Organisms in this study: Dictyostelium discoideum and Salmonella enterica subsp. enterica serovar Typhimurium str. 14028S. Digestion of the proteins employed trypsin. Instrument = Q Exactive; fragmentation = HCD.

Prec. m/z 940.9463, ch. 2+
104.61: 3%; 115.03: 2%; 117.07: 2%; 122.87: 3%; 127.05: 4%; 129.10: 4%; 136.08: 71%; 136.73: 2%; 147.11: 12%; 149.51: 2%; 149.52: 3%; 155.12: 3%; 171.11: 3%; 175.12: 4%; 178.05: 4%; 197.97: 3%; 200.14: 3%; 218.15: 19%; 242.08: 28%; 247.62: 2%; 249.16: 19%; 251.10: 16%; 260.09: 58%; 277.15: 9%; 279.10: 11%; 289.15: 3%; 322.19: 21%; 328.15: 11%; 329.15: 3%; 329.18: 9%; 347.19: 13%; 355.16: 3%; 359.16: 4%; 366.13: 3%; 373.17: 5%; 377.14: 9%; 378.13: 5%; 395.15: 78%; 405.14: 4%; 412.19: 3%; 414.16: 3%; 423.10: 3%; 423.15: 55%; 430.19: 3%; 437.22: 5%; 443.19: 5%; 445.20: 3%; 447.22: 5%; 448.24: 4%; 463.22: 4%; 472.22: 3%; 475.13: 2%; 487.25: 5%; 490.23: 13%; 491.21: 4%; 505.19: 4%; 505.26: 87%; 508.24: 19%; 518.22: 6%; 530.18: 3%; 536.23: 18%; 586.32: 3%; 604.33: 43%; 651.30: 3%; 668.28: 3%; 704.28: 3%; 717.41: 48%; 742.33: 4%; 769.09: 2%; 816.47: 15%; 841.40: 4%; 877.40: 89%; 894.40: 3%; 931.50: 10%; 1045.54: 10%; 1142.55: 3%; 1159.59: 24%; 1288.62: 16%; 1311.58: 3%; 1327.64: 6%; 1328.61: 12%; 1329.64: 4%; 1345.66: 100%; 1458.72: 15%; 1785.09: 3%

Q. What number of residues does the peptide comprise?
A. The peptide is 18 residues long.

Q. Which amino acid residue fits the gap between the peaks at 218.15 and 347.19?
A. With a residue mass of 129.04, glutamate (E) matches the gap of 129.04.

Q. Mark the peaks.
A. 147.11 y1; 218.15 y2; 347.19 y3; 448.24 y4; 505.26 y5; 604.33 y6; 717.41 y7; 816.47 y8; 931.50 y9; 1045.54 y10; 1159.59 y11; 1288.62 y12; 1345.66 y13; 1458.72 y14; 260.09 b3; 423.15 b4; 536.23 b5; 129.10 y1-H2O; 200.14 y2-H2O; 329.18 y3-H2O; 487.25 y5-H2O; 586.32 y6-H2O; 1142.55 y11-NH3; 1327.64 y13-H2O; 1328.61 y13-NH3; 127.05 b2-H2O; 242.08 b3-H2O; 405.14 b4-H2O; 518.22 b5-H2O; 704.28 b7-H2O; 117.07 a2; 395.15 a4; 508.24 a5; 171.11 internal IG; 249.16 internal YI-CO; 251.10 internal DY-CO; 277.15 internal YI; 279.10 internal DY; 329.15 internal NDV; 359.16 internal GTEA; 366.13 internal SDY; 443.19 internal NNDV; 463.22 internal YIGE; 136.08 imm(Y)

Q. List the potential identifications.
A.
* GSDYIGENNDVLVGTEAK (0.99)

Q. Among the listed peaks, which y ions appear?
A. y1, y2, y3, y4, y5, y6, y7, y8, y9, y10, y11, y12, y13 and y14.

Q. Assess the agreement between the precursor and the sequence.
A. Theory gives m/z 940.9473; the error is then -1.0 ppm.

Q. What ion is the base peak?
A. The peak at m/z 1345.66 is y13: the last 13 residues (GENNDVLVGTEAK), charge 1+.